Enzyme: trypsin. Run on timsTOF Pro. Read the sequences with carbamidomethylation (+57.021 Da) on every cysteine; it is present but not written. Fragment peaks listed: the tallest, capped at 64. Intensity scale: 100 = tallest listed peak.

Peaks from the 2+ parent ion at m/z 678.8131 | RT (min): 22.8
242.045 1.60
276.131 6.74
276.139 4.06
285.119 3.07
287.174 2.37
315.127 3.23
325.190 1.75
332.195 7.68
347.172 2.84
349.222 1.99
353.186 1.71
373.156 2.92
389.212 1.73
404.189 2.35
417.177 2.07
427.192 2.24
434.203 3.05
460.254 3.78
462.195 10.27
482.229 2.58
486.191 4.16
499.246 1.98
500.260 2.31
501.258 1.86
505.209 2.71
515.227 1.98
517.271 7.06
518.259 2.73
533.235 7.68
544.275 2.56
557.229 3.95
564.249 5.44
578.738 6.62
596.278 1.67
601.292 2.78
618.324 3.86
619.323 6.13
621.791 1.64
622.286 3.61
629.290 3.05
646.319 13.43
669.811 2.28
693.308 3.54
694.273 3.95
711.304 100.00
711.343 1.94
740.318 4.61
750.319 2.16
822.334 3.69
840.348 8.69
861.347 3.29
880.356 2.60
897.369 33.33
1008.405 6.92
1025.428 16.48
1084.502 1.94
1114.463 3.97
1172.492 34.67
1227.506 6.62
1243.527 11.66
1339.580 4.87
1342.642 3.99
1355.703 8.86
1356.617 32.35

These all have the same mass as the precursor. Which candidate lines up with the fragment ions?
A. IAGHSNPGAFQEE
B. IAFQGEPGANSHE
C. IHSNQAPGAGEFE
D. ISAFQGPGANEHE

Answer B: IAFQGEPGANSHE.

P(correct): 99%
Peak annotations: [(711.304, "y7"), (1172.492, "y11"), (897.369, "y9"), (1356.617, "parent"), (1025.428, "y10"), (646.319, "b6"), (1243.527, "y12"), (462.195, "int(FQGE)"), (840.348, "y8"), (332.195, "b3"), (517.271, "b5"), (1008.405, "y10-NH3"), (564.249, "int(PGANSH)"), (486.191, "y4"), (557.229, "y5"), (694.273, "y7-NH3"), (618.324, "a6"), (460.254, "b4"), (822.334, "y8-H2O"), (315.127, "int(QGE)"), (285.119, "y2"), (629.290, "b6-NH3"), (347.172, "int(AFQ)"), (404.189, "int(AFQG)"), (669.811, "parent-H2O^2"), (427.192, "int(PGANS)"), (596.278, "b12-H2O^2")]